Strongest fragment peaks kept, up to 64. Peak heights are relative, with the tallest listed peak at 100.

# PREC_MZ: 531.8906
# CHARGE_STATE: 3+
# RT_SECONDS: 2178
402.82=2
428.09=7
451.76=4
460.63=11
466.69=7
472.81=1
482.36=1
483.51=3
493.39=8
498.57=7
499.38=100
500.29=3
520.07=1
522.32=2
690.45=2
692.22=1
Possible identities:
#1 VDGPRS[+79.9663]PSYGRS[+79.9663]R	0.40
#2 VDGPRS[+79.9663]PS[+79.9663]YGRSR	0.35
#3 VDGPRS[+79.9663]PSY[+79.9663]GRSR	0.10
The doubt is over which residue is modified.
Source protein: Serine/arginine-rich splicing factor 1 (Srsf1, Q6PDM2) | Location: 194-206 | Species: Mus musculus
Assignments for the leading candidate:
- 451.76: y7^2
- 460.63: y11^3
- 402.82: y7-98^2
- 499.38: p-98^3

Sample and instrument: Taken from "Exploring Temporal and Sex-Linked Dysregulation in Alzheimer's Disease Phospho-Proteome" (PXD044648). Sample organism: Mus musculus. Global hippocampal phosphoproteome profiling of the 5XFAD familial Alzheimer's disease mouse model versus wild-type mice across three ages (three, six and nine months) with equal numbers of males and females. These runs belong to the nine-month time point. Sample details: material: hippocampus; time: 9 months of age; extract: TiO2-enriched phosphopeptides. Peptides were produced with trypsin as the protease. Precursors were fragmented using CID; instrument: LTQ Orbitrap Elite. Fragment m/z values are accurate only to about 0.5.